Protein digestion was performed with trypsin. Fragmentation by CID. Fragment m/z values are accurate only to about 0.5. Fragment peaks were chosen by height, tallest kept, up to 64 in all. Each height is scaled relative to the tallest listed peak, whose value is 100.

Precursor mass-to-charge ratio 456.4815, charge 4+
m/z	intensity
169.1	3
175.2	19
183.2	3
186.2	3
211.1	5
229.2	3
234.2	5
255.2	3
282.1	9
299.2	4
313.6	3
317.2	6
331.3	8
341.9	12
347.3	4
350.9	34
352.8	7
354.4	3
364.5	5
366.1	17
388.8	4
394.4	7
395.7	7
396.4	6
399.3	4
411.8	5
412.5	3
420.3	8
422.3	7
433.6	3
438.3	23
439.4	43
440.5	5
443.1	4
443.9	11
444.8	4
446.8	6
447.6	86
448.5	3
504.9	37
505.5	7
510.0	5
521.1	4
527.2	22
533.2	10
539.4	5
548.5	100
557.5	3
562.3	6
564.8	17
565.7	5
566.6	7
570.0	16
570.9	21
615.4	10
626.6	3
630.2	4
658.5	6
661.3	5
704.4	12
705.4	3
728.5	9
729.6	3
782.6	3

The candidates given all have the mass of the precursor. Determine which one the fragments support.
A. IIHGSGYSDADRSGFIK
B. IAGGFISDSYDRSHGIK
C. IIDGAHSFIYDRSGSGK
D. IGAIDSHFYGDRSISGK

It's A: IIHGSGYSDADRSGFIK.

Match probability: 99%
Ions assigned: {"y10 2+": 548.5, "y8 2+": 447.6, "y12 3+": 439.4, "y9 2+": 504.9, "y8-H2O 2+": 438.3, "y16 3+": 570.9, "y10 3+": 366.1, "y15 3+ or y5-H2O": 533.2, "b7": 728.5, "b7 isotope": 729.6}